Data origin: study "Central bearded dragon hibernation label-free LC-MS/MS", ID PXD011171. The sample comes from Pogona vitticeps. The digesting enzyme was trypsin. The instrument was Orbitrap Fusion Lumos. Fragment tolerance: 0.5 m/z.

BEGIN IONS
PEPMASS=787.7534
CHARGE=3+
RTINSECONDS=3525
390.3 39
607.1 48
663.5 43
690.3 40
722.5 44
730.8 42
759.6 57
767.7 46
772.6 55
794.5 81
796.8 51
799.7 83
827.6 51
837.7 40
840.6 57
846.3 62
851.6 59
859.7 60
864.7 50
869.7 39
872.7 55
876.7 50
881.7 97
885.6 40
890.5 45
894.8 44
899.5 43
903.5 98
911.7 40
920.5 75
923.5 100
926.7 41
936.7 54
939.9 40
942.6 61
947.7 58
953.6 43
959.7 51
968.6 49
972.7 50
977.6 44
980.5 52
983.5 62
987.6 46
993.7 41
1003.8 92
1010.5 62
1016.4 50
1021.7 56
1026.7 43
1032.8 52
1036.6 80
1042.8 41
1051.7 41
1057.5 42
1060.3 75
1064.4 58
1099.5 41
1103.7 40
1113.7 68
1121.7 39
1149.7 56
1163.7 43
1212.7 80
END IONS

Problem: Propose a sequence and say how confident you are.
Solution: LIEAHPNQPLVILEMESGATAK
How sure: 99%

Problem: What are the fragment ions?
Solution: 923.5 = y9+ | 903.5 = b8+ | 1003.8 = y19++ | 794.5 = y8+ | 1036.6 = y10+ | 1212.7 = b11+ | 1113.7 = b10+ | 1149.7 = y11+ | 607.1 = b11++ | 663.5 = y7+ or b12++ | 899.5 = y17++ | 390.3 = y4+

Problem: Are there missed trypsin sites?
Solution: Missed sites: 0.

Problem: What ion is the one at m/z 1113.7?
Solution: The peak at m/z 1113.7 belongs to b10+, i.e. the first 10 residues (LIEAHPNQPL), charge 1+.